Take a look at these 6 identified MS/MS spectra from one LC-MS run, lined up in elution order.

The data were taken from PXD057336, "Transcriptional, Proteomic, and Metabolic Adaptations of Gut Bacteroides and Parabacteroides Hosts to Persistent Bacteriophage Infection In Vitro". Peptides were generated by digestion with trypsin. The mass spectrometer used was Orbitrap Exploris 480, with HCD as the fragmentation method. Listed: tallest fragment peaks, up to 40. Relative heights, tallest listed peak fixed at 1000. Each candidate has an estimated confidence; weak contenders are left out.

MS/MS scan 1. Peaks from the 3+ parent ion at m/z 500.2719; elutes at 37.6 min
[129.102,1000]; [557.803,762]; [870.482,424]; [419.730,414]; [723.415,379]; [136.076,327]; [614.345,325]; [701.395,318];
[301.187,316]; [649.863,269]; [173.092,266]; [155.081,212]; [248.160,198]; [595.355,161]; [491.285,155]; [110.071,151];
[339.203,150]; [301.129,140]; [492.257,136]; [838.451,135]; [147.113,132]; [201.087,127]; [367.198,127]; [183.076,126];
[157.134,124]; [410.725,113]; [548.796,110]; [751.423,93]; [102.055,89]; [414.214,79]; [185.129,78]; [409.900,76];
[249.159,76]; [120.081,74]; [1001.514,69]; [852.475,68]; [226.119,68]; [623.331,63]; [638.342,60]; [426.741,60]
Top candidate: EAALLYHSQGKPGK 99%
Mods: none | Backbone bonds with an ion: 8 of 13
Ions assigned:
* 102.055 = a1
* 110.071 = imm(H)
* 129.102 = y1-H2O
* 136.076 = imm(Y)
* 147.113 = y1
* 155.081 = int PG
* 157.134 = int AL-CO
* 173.092 = a2
* 183.076 = b2-H2O
* 185.129 = int AL
* 201.087 = b2
* 301.129 = int YH
* 301.187 = y3
* 367.198 = b4-H2O
* 409.900 = y11^3
* 410.725 = y8-H2O^2
* 414.214 = int LYH
* 419.730 = y8^2
* 492.257 = y9-H2O^2
* 548.796 = y10-H2O^2
* 557.803 = y10^2
* 614.345 = y11^2
* 649.863 = y12^2
* 701.395 = y7
* 838.451 = y8
* 1001.514 = y9
Apparently also in the isolation window: KFGAPHITK [z=2] - y2 248.160, y5 595.355, b6 638.342, y7 723.415, b7 751.423, b8 852.475, y8 870.482

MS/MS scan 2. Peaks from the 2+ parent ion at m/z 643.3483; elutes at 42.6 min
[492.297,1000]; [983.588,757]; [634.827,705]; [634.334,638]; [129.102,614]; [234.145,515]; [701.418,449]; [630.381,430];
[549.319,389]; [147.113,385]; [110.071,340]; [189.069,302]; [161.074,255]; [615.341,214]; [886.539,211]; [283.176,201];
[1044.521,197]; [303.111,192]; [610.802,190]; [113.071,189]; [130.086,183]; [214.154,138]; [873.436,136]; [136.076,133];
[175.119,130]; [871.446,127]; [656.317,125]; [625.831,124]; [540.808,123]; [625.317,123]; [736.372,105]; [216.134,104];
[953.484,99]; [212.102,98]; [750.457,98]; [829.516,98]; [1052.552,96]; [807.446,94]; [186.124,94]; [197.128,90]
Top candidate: GMNPGKAPLSVSK 99%
Mods: none | Backbone bonds with an ion: 9 of 12 | Protein's organism: Bacteroides intestinalis
Ions assigned:
* 129.102 = y1-H2O
* 130.086 = y1-NH3
* 147.113 = y1
* 161.074 = a2
* 186.124 = int GK
* 189.069 = b2
* 212.102 = int NP
* 216.134 = y2-H2O
* 234.145 = y2
* 283.176 = int PGK
* 303.111 = b3
* 492.297 = y10^2
* 540.808 = y11-NH3^2
* 549.319 = y11^2
* 630.381 = y6
* 656.317 = b7
* 701.418 = y7
* 829.516 = y8
* 886.539 = y9
* 953.484 = b10
* 983.588 = y10
* 1052.552 = b11

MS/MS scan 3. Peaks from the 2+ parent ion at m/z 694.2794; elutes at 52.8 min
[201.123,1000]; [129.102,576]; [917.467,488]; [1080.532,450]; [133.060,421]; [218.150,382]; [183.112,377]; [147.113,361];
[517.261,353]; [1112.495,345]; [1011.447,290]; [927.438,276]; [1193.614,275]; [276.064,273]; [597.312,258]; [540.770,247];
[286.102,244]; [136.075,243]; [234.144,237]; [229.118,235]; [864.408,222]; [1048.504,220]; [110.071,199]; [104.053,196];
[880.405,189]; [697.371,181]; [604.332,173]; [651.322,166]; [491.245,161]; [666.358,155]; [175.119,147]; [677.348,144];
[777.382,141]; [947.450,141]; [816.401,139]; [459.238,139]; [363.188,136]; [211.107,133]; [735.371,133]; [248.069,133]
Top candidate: DC(+57.02)TM(+15.99)EMLQESK 95%
Mods: carbamidomethylation on C2 and oxidation on M4 | Backbone bonds with an ion: 9 of 10 | Protein's organism: Bacteroides intestinalis
Ions assigned:
* 104.053 = imm(M)
* 129.102 = y1-H2O
* 147.113 = y1
* 234.144 = y2
* 248.069 = a2
* 276.064 = b2
* 363.188 = y3
* 491.245 = y4
* 604.332 = y5
* 735.371 = y6
* 864.408 = y7
* 947.450 = y8-CH4SO
* 1011.447 = y8
* 1112.495 = y9

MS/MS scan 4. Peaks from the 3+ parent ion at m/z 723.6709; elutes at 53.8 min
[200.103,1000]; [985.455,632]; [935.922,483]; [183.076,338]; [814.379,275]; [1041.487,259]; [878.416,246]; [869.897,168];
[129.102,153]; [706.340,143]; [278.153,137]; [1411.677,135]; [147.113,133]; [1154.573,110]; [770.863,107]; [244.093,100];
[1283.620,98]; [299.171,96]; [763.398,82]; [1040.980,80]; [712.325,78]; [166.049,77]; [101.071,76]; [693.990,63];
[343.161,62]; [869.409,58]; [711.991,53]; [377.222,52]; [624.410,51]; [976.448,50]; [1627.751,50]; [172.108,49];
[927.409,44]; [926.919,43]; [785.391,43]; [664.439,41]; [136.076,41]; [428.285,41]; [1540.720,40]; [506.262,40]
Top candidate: AQVDQSEGAEIYDKEEVMK 99%
Mods: none | Backbone bonds with an ion: 13 of 18
Ions assigned:
* 101.071 = imm(Q)
* 129.102 = y1-H2O
* 136.076 = imm(Y)
* 147.113 = y1
* 172.108 = a2
* 183.076 = b2-NH3
* 200.103 = b2
* 244.093 = int DQ
* 278.153 = y2
* 299.171 = b3
* 343.161 = int QVD
* 377.222 = y3
* 506.262 = y4
* 706.340 = y12^2
* 763.398 = y6
* 770.863 = y13^2
* 814.379 = y14^2
* 869.409 = y15-H2O^2
* 869.897 = y15-NH3^2
* 926.919 = y16-H2O^2
* 927.409 = y16-NH3^2
* 935.922 = y16^2
* 976.448 = y17-H2O^2
* 985.455 = y17^2
* 1040.980 = y18-NH3^2
* 1041.487 = y8
* 1154.573 = y9
* 1283.620 = y10
* 1411.677 = y12
* 1540.720 = y13
* 1627.751 = y14

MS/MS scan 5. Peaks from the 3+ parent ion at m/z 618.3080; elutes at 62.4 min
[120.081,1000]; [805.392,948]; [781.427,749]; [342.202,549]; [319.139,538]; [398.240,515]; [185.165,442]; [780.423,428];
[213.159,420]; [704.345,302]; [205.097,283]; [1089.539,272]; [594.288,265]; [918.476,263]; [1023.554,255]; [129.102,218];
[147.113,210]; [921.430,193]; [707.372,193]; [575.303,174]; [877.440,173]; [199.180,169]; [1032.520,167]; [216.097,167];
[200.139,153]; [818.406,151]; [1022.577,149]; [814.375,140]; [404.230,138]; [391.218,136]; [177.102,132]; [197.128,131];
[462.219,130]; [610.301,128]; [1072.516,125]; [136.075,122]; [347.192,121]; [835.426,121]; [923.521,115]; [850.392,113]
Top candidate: ILDDTLKEVNSDYEAK 90%
Mods: none | Backbone bonds with an ion: 4 of 15
Ions assigned:
* 129.102 = y1-H2O
* 136.075 = imm(Y)
* 147.113 = y1
* 199.180 = a2
* 200.139 = y2-H2O
* 342.202 = b3
* 347.192 = y3
* 818.406 = b14^2
Apparently also in the isolation window: FGNLTELDAEK [z=2] - b2 205.097, b3 319.139, y4 462.219, y5 575.303, y6 704.345, y7 805.392, y8 918.476, y9 1032.520, y10 1089.539

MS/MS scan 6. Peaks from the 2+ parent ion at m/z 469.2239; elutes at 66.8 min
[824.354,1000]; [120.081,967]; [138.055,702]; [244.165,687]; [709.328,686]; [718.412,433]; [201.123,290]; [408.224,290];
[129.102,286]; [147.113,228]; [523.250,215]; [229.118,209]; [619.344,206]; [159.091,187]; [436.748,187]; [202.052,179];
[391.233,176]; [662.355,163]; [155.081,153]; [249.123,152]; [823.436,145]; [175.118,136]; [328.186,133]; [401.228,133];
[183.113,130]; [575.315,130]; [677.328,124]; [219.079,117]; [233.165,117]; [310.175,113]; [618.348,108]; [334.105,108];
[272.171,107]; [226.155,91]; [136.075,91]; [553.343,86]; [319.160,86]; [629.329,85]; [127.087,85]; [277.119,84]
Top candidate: IDWDGGFK 99%
Mods: none | Backbone bonds with an ion: 5 of 7
Ions assigned:
* 120.081 = imm(F)
* 129.102 = y1-H2O
* 147.113 = y1
* 159.091 = imm(W)
* 201.123 = a2
* 229.118 = b2
* 408.224 = y4
* 523.250 = y5
* 709.328 = y6
* 824.354 = y7